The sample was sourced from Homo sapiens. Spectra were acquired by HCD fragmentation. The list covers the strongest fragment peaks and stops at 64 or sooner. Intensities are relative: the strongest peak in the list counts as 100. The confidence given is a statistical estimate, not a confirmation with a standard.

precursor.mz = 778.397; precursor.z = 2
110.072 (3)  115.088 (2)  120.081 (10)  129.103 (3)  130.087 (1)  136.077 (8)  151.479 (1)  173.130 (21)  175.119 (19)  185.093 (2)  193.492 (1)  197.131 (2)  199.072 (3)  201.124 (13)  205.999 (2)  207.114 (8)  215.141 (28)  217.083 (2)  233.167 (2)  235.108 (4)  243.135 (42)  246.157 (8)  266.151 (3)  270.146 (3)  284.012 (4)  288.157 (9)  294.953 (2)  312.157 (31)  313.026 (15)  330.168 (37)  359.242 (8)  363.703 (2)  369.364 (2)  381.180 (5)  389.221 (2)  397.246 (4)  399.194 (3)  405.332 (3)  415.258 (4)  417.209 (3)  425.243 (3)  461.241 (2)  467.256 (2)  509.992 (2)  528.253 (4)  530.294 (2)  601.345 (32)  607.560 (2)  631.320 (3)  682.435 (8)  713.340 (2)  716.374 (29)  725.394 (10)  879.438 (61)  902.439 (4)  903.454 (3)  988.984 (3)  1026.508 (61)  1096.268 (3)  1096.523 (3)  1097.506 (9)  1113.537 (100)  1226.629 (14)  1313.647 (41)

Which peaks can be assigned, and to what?
175.119 y1; 246.157 y2; 359.242 y3; 601.345 y5; 716.374 y6; 879.438 y7; 1026.508 y8; 1113.537 y9; 1226.629 y10; 1313.647 y11; 243.135 b2; 330.168 b3; 713.340 y12-NH3^2; 312.157 b3-H2O; 425.243 b4-H2O; 215.141 a2; 173.130 SL-CO internal; 199.072 ES-H2O internal; 201.124 SL internal; 207.114 SF-CO internal; 217.083 ES internal; 235.108 SF internal; 270.146 SLS-H2O internal; 288.157 SLS internal; 120.081 Imm-F; 136.077 Imm-Y

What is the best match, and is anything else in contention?
#1 LESLSFYDNQLAR | 0.99

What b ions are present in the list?
b2 and b3.

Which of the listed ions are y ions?
y1, y2, y3, y5, y6, y7, y8, y9, y10 and y11.